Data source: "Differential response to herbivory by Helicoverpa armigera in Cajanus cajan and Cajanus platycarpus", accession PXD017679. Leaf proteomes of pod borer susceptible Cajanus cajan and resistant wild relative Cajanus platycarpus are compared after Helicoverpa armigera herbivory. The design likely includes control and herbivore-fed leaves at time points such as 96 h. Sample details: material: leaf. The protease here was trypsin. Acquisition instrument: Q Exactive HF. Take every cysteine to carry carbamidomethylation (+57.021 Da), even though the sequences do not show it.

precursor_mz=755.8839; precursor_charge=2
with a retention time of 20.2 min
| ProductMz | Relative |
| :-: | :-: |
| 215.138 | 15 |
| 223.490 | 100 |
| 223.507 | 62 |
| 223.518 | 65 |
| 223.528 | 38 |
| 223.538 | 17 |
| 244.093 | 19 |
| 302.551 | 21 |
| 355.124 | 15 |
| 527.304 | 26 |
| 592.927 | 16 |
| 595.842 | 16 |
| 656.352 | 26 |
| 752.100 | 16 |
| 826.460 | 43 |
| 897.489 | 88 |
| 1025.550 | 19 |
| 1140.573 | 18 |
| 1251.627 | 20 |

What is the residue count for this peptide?
Residue count: 13.

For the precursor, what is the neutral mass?
From (m/z − 1.00728) × 2 we get 1509.753 Da.

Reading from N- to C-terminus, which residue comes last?
Arginine, R.

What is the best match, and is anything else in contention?
1) LEQDQAAVESHKR - 0.99

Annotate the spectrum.
a2 (215.138), y4 (527.304), y5 (656.352), y7 (826.460), y8 (897.489), y9 (1025.550), y10 (1140.573)

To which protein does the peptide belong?
acetyl-CoA C-acyltransferase (KK1_011941, A0A151TF80), residues 216 to 228.

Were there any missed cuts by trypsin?
1, namely after K12.

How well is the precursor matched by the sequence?
The mass error is -0.2 ppm, as the calculated m/z is 755.8841.

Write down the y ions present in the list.
y4, y5, y7, y8, y9 and y10.